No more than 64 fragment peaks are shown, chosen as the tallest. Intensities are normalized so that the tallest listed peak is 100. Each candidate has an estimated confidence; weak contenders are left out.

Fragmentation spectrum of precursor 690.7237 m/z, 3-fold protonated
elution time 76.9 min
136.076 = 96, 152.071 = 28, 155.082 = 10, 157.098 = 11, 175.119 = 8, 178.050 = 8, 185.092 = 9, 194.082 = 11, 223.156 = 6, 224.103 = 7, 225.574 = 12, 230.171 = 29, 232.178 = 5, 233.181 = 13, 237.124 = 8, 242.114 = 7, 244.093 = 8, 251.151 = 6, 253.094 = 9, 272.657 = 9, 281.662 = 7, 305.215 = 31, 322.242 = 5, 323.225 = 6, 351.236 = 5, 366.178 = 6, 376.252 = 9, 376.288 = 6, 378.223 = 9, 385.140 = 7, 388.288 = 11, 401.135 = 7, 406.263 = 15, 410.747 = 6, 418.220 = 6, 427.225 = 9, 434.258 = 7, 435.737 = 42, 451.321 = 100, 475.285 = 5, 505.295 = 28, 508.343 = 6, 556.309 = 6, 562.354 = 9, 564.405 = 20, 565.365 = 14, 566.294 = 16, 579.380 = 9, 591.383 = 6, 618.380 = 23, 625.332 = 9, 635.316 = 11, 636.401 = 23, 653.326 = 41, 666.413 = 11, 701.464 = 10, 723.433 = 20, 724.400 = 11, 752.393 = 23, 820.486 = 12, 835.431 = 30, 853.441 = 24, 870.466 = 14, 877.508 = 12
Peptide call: (tmtpro)-AEIHDLQEEHIK(tmtpro) 99%
Mods: a TMTpro tag on the N-terminus and a TMTpro tag on K12
Intensity explained: 31%
From protein: Kinesin-like protein (Kif3b, A0ABK0LAF7)
Position in protein: 553-564
Order taken from the database: L6-Q7
Assignments:
136.076 = 96 ?, 152.071 = 28 ?, 155.082 = 10 ?, 157.098 = 11 ?, 175.119 = 8 ?, 178.050 = 8 ?, 185.092 = 9 ?, 194.082 = 11 ?, 223.156 = 6 ?, 224.103 = 7 ?, 225.574 = 12 ?, 230.171 = 29 ?, 232.178 = 5 ?, 233.181 = 13 ?, 237.124 = 8 ?, 242.114 = 7 ?, 244.093 = 8 ?, 251.151 = 6 ?, 253.094 = 9 ?, 272.657 = 9 ?, 281.662 = 7 ?, 305.215 = 31 intact tag, 322.242 = 5 ?, 323.225 = 6 ?, 351.236 = 5 y3++, 366.178 = 6 int(IHD), 376.252 = 9 b1, 376.288 = 6 ?, 378.223 = 9 b4++, 385.140 = 7 ?, 388.288 = 11 ?, 401.135 = 7 ?, 406.263 = 15 ?, 410.747 = 6 ?, 418.220 = 6 ?, 427.225 = 9 ?, 434.258 = 7 ?, 435.737 = 42 b5++, 451.321 = 100 y1, 475.285 = 5 ?, 505.295 = 28 b2, 508.343 = 6 ?, 556.309 = 6 b7++, 562.354 = 9 ?, 564.405 = 20 y2, 565.365 = 14 ?, 566.294 = 16 ?, 579.380 = 9 ?, 591.383 = 6 ?, 618.380 = 23 b3, 625.332 = 9 ?, 635.316 = 11 ?, 636.401 = 23 ?, 653.326 = 41 ?, 666.413 = 11 ?, 701.464 = 10 y3, 723.433 = 20 ?, 724.400 = 11 ?, 752.393 = 23 ?, 820.486 = 12 ?, 835.431 = 30 ?, 853.441 = 24 ?, 870.466 = 14 b5, 877.508 = 12 ?

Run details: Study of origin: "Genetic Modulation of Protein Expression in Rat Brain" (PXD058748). Sample origin: Rattus norvegicus. Recorded for this sample: material: whole brain. The enzyme used for digestion was trypsin. Acquired on Orbitrap Fusion with HCD.